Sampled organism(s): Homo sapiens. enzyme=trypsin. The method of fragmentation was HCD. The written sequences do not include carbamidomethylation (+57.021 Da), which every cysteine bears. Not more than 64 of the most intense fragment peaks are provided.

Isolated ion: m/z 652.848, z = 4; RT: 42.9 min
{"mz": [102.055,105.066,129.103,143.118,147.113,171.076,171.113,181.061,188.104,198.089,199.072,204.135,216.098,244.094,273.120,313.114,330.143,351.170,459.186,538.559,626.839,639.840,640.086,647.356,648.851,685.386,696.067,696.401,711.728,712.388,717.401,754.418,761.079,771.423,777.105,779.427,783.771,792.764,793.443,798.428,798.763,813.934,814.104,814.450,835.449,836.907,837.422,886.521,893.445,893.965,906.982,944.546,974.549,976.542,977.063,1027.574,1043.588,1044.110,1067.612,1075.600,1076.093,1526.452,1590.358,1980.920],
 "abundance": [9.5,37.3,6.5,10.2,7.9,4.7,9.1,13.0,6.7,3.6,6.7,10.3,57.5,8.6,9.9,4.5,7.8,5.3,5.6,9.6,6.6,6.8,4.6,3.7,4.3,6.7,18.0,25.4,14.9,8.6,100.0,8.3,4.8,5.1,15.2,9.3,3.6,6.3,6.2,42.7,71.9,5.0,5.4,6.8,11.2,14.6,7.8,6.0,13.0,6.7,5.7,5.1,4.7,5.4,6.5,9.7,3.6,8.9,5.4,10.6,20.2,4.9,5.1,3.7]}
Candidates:
* SQGGEPTYNVAVGRAGRVLVFVM(+15.99)GK, 90%
Chemical formula: C114H186N34O34S
Calculated mass: 2607.3591 Da
Bonds covered: 8 of 24
Protein match: Profilin-2 (PFN2, P35080)
Location: 92-116
Species: Homo sapiens
Precursor neutral mass: 2607.363 Da
Stretches of unproven order: S1-Q2, P6-T7, Y8-V22
Fragment matches: 102.06 = imm(E), 129.10 = y1-H2O+, 147.11 = y1+, 188.10 = a2+, 198.09 = b2-H2O+, 199.07 = b2-NH3+, 204.14 = y2+, 216.10 = b2+, 244.09 = int. GGE, 273.12 = b3+, 313.11 = b4-NH3+, 330.14 = b4+, 351.17 = y3+, 459.19 = b5+, 717.40 = y20+++, 779.43 = y22+++, 798.43 = y23+++, 798.76 = y23+++ isotope, 944.55 = y18-CH4SO++, 976.54 = y18++, 1075.60 = y20++, 1076.09 = y20++ isotope